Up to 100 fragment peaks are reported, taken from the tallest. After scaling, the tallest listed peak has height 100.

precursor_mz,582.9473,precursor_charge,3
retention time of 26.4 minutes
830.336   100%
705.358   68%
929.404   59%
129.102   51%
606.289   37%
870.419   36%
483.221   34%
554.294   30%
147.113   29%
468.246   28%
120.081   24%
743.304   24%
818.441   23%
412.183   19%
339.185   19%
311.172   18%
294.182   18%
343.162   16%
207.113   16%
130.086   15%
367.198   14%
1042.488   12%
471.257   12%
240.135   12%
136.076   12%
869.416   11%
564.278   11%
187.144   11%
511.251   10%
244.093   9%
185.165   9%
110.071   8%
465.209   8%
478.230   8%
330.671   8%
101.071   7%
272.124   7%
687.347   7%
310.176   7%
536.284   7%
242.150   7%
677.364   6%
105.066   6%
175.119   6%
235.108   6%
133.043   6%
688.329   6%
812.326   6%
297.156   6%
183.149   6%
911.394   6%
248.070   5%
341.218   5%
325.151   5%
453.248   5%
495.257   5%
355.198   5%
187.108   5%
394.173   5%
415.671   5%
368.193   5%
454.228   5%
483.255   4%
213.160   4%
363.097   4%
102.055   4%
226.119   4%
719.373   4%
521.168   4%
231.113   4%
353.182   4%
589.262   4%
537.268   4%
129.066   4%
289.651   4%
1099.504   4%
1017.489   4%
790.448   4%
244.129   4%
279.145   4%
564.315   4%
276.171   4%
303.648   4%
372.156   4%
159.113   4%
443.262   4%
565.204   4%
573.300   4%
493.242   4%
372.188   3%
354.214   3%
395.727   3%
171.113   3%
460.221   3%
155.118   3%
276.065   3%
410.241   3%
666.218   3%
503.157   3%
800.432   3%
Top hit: SFKDQVLVSC(+57.02)DTGYK (probable, 90%)
Monoisotopic mass: 1745.8294 Da
Precursor error: -5.4 ppm
Cleavages seen: 11 of 14
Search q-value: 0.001
From protein: Mannan-binding lectin serine protease 1 (Masp1, P98064)
Residues: 325-339
Observed mass: 1745.820 Da
Marked peaks: 101.07 -> Q immonium | 120.08 -> F immonium | 129.10 -> y1-18 | 130.09 -> y1-17 | 133.04 -> C(cam) immonium | 136.08 -> Y immonium | 147.11 -> y1 | 159.11 -> internal-VS-28 | 185.17 -> internal-VL-28 | 187.11 -> internal-VS | 207.11 -> a2 | 213.16 -> internal-VL | 235.11 -> b2 | 244.09 -> internal-DQ | 244.13 -> internal-KD | 248.07 -> internal-SC(+57.02) | 276.07 -> internal-C(+57.02)D | 276.17 -> internal-FK | 303.65 -> b5^2 | 310.18 -> y2 | 341.22 -> internal-QVL | 343.16 -> internal-DQV | 353.18 -> b6^2 | 363.10 -> internal-SC(+57.02)D | 367.20 -> y3 | 372.16 -> y6^2 | 372.19 -> internal-KDQ | 415.67 -> y7^2 | 460.22 -> b4-18 | 465.21 -> y8^2 | 468.25 -> y4 | 471.26 -> internal-KDQV | 478.23 -> b4 | 589.26 -> b5-17 | 606.29 -> b5 | 677.36 -> a6 | 687.35 -> b6-18 | 688.33 -> b6-17 | 705.36 -> b6 | 743.30 -> y6 | 790.45 -> a7 | 800.43 -> b7-18 | 812.33 -> y7-18 | 818.44 -> b7 | 830.34 -> y7 | 911.39 -> y8-18 | 929.40 -> y8 | 1042.49 -> y9

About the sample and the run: Taxon: Mus musculus. Recorded for this sample: material: blood plasma. Cleaved with trypsin. The data were collected using HCD fragmentation.